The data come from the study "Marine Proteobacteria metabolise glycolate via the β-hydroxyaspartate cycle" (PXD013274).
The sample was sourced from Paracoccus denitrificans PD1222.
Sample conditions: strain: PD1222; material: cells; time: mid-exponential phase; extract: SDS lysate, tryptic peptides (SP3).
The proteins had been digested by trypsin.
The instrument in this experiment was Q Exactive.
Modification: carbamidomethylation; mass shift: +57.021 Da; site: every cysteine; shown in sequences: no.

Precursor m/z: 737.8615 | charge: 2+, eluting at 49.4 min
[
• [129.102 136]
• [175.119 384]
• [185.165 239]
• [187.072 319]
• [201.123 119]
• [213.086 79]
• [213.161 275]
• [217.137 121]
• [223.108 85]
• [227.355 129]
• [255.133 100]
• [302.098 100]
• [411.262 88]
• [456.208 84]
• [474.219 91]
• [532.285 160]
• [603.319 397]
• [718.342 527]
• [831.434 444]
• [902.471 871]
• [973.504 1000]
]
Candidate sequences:
1. GEDSLAALDASAQAR - 0.99
Mods: none
Molecular formula: C59H99N19O25
Monoisotopic mass: 1473.7059 Da
Mass error: +1.7 ppm
Share of listed intensity explained: 75%
Cleavages seen: 9 of 14
From protein: Heparinase II/III family protein (Pden_2719, A1B5K9)
Organism: Paracoccus denitrificans
Fragment annotation: 175.119 = y1 | 187.072 = b2 | 201.123 = SL internal | 302.098 = b3 | 532.285 = y5 | 603.319 = y6 | 718.342 = y7 | 831.434 = y8 | 902.471 = y9 | 973.504 = y10